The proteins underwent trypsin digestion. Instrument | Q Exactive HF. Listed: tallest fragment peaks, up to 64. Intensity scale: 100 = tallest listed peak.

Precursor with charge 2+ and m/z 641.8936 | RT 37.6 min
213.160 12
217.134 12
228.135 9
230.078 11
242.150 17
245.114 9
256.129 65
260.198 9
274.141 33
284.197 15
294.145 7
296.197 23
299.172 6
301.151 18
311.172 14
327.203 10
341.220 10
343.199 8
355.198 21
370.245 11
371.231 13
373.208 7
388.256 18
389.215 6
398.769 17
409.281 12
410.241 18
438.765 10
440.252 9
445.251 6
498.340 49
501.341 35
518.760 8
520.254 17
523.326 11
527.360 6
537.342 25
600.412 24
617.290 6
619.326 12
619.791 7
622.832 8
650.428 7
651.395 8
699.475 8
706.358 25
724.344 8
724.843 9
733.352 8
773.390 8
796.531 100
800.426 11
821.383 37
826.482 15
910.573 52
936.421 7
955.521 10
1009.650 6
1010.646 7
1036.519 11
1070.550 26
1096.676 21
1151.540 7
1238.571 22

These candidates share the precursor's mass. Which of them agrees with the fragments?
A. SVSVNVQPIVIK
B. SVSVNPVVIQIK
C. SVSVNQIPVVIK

B, peptide SVSVNPVVIQIK.

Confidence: 0.99
Fragment ions: 213.160 [internal-VI], 242.150 [internal-IQ], 256.129 [b3-18], 260.198 [y2], 274.141 [b3], 296.197 [internal-PVV], 301.151 [internal-SVN], 311.172 [internal-VNP], 341.220 [internal-VIQ], 355.198 [b4-18], 370.245 [y3-18], 371.231 [y3-17], 373.208 [b4], 388.256 [y3], 398.769 [y7^2], 409.281 [internal-PVVI], 410.241 [internal-VNPV], 501.341 [y4], 537.342 [internal-PVVIQ], 600.412 [y5], 650.428 [internal-PVVIQI], 699.475 [y6], 796.531 [y7], 910.573 [y8], 1009.650 [y9], 1010.646 [y9+i], 1096.676 [y10]